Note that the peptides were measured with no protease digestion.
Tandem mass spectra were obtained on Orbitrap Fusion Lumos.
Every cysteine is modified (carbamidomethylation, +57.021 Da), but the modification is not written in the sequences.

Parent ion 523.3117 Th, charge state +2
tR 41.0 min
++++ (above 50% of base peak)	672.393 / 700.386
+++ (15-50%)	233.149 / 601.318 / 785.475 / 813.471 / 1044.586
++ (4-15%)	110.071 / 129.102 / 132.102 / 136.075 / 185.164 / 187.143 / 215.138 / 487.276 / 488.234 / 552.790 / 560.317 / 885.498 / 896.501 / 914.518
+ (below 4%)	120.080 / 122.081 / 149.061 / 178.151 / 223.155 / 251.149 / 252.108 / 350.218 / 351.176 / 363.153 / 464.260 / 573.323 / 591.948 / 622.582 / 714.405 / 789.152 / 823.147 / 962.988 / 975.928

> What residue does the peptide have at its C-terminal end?
Leucine or isoleucine, symbol L/I.

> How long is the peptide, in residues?
9 residues.

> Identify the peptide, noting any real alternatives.
VLHHNVITL (high)

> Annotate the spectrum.
b6 700.386, a6 672.393, b5 601.318, b7 813.471, y2 233.149, a7 785.475, b8-H2O 896.501, y2-H2O 215.138, y1 132.102, imm(H) 110.071, b8 914.518, b4 487.276, int(HHNV) 488.234, a2 185.164, int(HNVI) 464.260, int(HNV) 351.176, b3 350.218, a5 573.323, int(LH-CO) 223.155, int(HN) 252.108, int(LH) 251.149